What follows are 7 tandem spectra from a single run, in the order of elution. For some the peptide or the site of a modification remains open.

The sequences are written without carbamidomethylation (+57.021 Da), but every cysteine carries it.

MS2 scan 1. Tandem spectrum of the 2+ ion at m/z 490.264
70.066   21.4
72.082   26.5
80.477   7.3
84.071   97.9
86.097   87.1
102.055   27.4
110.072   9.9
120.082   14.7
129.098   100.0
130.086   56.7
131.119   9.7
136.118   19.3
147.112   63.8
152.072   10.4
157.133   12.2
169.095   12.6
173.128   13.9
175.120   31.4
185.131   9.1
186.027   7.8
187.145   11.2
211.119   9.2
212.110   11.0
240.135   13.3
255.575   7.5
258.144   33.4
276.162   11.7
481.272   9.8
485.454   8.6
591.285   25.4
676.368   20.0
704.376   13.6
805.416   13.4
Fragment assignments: none
Peptide call: no reliable match

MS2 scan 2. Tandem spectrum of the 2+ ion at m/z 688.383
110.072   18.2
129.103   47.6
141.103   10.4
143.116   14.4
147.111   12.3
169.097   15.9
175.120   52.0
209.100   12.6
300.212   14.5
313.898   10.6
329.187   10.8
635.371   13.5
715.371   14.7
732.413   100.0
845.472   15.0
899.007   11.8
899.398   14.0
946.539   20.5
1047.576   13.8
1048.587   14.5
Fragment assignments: y1 = 175.120, y6 = 732.413, y7 = 845.472, y8 = 946.539, y9 = 1047.576, b3 = 329.187, y6-NH3 = 715.371, y9 isotope = 1048.587
Peptide call: KAETTLPPLYSR, high
Modified residues: none
From protein: Dihydroxy-acid dehydratase (ilvD, Q04I44)
Protein positions: 526-537

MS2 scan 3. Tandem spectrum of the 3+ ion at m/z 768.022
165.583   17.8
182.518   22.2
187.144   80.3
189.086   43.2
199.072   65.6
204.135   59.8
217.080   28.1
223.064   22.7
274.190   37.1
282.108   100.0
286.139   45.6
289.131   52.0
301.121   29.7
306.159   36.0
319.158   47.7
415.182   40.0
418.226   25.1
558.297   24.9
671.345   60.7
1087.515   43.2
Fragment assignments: y2 = 204.135, y3 = 319.158, y4 = 418.226, b2 = 217.080, b2-H2O = 199.072, a2 = 189.086, IDG internal = 286.139, DGLE internal = 415.182
Peptide call: DTTIDGLEIHENDNLGM(ox)VDGK, low

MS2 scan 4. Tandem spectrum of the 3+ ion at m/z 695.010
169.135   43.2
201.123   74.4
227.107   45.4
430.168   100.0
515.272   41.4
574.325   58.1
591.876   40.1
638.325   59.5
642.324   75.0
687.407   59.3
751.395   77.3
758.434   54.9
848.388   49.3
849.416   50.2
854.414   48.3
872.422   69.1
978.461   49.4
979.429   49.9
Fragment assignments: y5 = 638.325, y6 = 751.395, b3 = 430.168, b5 = 642.324, b7 = 872.422, y6-CH4SO = 687.407, b7-H2O = 854.414, VT internal = 201.123
Peptide call: YEHLVTEFNQALSEM(ox)KK, high
Modified residues: oxidation on M15
From protein: Amino acid ABC transporter, amino acid-binding protein/permease protein (SPD_1098, A0A0H2ZPN9)
Protein positions: 216-232

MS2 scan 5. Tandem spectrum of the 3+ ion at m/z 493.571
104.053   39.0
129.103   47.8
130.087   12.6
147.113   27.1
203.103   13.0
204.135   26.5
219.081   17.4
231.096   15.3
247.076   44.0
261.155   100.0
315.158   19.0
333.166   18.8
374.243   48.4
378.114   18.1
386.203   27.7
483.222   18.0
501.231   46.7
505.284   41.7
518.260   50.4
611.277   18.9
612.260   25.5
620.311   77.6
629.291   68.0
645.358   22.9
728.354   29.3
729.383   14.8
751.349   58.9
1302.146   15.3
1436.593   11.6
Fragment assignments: y1 = 147.113, y2 = 204.135, y3 = 261.155, y4 = 374.243, y5 = 505.284, y6 = 620.311, y7 = 751.349, b4 = 386.203, b5 = 501.231, b6 = 629.291, b7 = 728.354, y1-H2O = 129.103, y1-NH3 = 130.087, b5-H2O = 483.222, b6-H2O = 611.277, b6-NH3 = 612.260, MD-CO internal = 219.081, MD internal = 247.076, MDM internal = 378.114, imm. M = 104.053
Peptide call: KGEADQVMDMLGGK, very high
Modified residues: none
From protein: GMP synthase [glutamine-hydrolyzing] (guaA, Q04JQ8)
Protein positions: 265-278

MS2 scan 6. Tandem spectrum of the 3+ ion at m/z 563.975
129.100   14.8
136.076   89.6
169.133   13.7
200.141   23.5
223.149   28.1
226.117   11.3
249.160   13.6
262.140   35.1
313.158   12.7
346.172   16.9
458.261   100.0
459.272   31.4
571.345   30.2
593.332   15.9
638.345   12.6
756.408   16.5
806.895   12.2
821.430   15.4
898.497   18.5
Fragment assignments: y2 = 262.140, y4 = 458.261, y5 = 571.345, b5 = 593.332, imm. Y = 136.076
Peptide call: KLYSTYLSYLPVDK, high
Modified residues: none
From protein: Capsular polysaccharide biosynthesis protein Cps4K (cps4K, A0A0H2UNG2)
Protein positions: 265-278

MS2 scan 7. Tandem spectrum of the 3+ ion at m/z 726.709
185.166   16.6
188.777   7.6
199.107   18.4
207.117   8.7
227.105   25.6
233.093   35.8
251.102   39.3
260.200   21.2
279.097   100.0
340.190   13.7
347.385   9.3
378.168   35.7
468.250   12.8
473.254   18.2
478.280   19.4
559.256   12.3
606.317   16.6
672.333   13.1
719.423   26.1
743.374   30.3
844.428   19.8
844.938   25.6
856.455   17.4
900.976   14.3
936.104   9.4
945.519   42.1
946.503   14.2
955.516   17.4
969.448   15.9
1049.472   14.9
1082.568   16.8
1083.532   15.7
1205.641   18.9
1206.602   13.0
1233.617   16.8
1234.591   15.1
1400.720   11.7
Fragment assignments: y2 = 260.200, y5 = 606.317, y6 = 719.423, y8 = 945.519, y8^2+ = 473.254, y15^2+ = 844.428, y16^2+ = 900.976, b2 = 279.097, b3 = 378.168, b9 = 1049.472, b11 = 1233.617, a2 = 251.102
Peptide call: YDVITADRDLAPEIQSMIK, moderate / YDVITADRDLAPEIQAM(ox)IK, very low

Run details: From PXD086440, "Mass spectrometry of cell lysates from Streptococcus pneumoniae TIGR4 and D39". Species in the dataset: Streptococcus pneumoniae TIGR4 and Streptococcus pneumoniae D39. Proteins were cut into peptides with trypsin. Note that the instrument was Q Exactive HF.